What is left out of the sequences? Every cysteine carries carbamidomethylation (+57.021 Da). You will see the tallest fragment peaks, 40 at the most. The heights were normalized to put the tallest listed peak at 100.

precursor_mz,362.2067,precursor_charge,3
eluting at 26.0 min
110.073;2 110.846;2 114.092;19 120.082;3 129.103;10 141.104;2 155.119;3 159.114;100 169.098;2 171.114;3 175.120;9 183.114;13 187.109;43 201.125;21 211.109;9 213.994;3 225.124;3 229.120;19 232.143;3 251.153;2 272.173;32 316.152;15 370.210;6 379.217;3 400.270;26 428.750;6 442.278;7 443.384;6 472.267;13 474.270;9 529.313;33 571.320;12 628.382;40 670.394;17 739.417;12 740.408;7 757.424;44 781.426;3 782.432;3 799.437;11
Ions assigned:
- internal SV-CO, 159.114
- y6+, 757.424
- internal SV, 187.109
- y5+, 628.382
- y4+, 529.313
- y2+, 272.173
- y3+, 400.270
- a2+, 201.125
- b2+, 229.120
- a1+, 114.092
- internal SVE, 316.152
- y8++, 472.267
- y6-H2O+, 739.417
- b2-H2O+, 211.109
- y1+, 175.120
- y6-H2O++, 370.210
- y7++, 428.750
- y6++, 379.217
- internal SV-H2O, 169.098
Sequence: [+42.0106]-VSVEVEKPR (prob. 0.99)
Mods: acetylation on the N-terminus | Elemental formula: C47H81N13O16 | Calculated mass: 1083.5924 Da | Source protein: Ketohexokinase (KHK, P50053) | Protein positions: 168-176 | Neutral mass: 1083.598 Da | Residues whose order the peaks leave open: none

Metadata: The sample derives from Homo sapiens. Proteolysis: trypsin. Fragmentation was carried out by HCD.